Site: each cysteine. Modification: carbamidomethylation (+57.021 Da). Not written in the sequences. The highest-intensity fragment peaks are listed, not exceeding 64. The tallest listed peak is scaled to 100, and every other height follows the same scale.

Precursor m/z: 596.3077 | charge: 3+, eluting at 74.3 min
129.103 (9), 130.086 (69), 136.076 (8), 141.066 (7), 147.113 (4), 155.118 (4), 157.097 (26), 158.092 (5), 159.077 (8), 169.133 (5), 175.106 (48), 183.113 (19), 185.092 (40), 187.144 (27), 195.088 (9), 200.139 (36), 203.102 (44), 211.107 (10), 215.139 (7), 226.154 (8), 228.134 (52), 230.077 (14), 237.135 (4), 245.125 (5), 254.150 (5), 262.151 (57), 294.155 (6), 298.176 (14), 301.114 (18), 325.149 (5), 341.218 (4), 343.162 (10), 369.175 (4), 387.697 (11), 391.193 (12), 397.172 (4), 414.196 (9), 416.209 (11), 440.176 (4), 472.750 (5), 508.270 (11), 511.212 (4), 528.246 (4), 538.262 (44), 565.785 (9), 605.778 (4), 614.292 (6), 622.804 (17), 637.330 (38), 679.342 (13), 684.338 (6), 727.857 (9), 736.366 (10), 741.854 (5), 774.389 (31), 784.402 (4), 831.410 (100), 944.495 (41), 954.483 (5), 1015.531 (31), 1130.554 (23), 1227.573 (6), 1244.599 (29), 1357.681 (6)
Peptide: TTLNLNDALGHVFESR - high, 99%
Modifications: none
Elemental formula: C77H123N23O26
Precursor error: +0.2 ppm
Matched intensity: 79%
Measured neutral mass: 1785.901 Da
Stretches of unproven order: S15-R16
Fragment assignments: y(2) at 262.151, y(3) at 391.193, y(4) at 538.262, y(5) at 637.330, y(6) at 774.389, y(6)++ at 387.697, y(7) at 831.410, y(7)++ at 416.209, y(8) at 944.495, y(8)++ at 472.750, y(9) at 1015.531, y(9)++ at 508.270, y(10) at 1130.554, y(10)++ at 565.785, y(11) at 1244.599, y(11)++ at 622.804, y(12) at 1357.681, y(12)++ at 679.342, y(13)++ at 736.366, b(2) at 203.102, y(1)-NH3 at 158.092, y(2)-NH3 at 245.125, y(11)-NH3 at 1227.573, y(11)-NH3++ at 614.292, y(13)-NH3++ at 727.857, y(14)-NH3++ at 784.402, b(2)-H2O at 185.092, b(3)-H2O at 298.176, a(2) at 175.106, int(TL-CO) at 187.144, int(GH) at 195.088, int(LN-CO) at 200.139, int(TL) at 215.139, int(LN) at 228.134, int(ND) at 230.077, int(HV) at 237.135, int(GHV) at 294.155, int(NDA) at 301.114, int(LNL) at 341.218, int(LND) at 343.162, int(LNDA) at 414.196

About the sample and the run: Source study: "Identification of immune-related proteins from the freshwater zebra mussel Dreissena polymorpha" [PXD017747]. Biological source: Dreissena polymorpha. Hemolymph centrifuged into hemocytes (Tri-reagent extraction) and plasma (acetone precipitation); short SDS-PAGE migration, single band, trypsin digestion; nanoLC C18 90 min gradient, Q Exactive HF data-dependent Top20, spectral counting. The peptides come from proteins digested with trypsin. Instrument for these spectra: Q Exactive HF.